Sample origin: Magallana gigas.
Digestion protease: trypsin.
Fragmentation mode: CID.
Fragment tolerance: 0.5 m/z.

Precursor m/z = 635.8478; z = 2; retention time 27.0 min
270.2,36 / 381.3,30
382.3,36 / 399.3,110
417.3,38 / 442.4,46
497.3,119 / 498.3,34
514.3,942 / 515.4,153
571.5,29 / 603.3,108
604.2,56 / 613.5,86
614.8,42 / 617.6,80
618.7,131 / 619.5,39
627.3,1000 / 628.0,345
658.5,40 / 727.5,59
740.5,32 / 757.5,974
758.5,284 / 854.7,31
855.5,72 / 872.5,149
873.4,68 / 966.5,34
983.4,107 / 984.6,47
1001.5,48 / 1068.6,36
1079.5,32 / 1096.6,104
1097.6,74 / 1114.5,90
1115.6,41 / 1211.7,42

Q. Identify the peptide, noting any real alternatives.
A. RLEDVNQQLR
Match probability: 99%

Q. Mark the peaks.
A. {"658.5": "y5", "757.5": "y6", "872.5": "y7", "1001.5": "y8", "1114.5": "y9", "399.3": "b3", "514.3": "b4", "613.5": "b5", "727.5": "b6", "983.4": "b8", "1096.6": "b9", "740.5": "y6-NH3", "381.3": "b3-H2O", "382.3": "b3-NH3", "497.3": "b4-NH3", "966.5": "b8-NH3", "1079.5": "b9-NH3", "1068.6": "a9", "627.3": "parent-H2O++", "498.3": "b4-NH3 iso1", "515.4": "b4 iso1", "758.5": "y6 iso1", "873.4": "y7 iso1", "1115.6": "y9 iso1"}